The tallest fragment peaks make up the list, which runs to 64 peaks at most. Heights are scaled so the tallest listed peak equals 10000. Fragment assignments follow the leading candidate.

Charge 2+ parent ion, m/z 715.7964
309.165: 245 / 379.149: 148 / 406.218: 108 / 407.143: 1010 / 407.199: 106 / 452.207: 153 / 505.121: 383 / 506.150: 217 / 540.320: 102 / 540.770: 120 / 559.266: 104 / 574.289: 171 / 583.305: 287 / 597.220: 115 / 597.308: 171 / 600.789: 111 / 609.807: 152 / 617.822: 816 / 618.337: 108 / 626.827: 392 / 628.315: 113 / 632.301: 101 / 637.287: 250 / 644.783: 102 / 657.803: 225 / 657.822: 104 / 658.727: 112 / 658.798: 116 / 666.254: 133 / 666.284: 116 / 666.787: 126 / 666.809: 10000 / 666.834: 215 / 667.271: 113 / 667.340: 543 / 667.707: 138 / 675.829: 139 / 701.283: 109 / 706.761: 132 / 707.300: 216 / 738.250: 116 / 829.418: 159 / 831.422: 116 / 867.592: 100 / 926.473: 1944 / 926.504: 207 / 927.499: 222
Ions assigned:
574.29: y5
829.42: y8
926.47: y9
632.30: y11++
505.12: b3
628.32: y6-NH3
583.31: y11-H3PO4++
407.14: b3-H3PO4
666.81: parent-H3PO4++
Ranked matches: {"S[+79.9663]RT[+79.9663]PPSAPSQSR": "90%"}
Modifications: phosphorylation on S1 and phosphorylation on T3; Chemical formula: C51H89N19O25P2; Theoretical neutral mass: 1429.5752 Da; Precursor error: +2.1 ppm; Explained intensity: 68%; Bond coverage: 4 of 11; From protein: Serine/arginine repetitive matrix protein 2 (SRRM2, Q9UQ35); Organism: Homo sapiens; Observed mass: 1429.578 Da

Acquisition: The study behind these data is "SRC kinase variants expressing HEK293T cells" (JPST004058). Derived from Homo sapiens. Experimental condition: strain: HEK293T; material: cell lysate; extract: TiO2 phosphopeptide enrichment. The protease here was trypsin.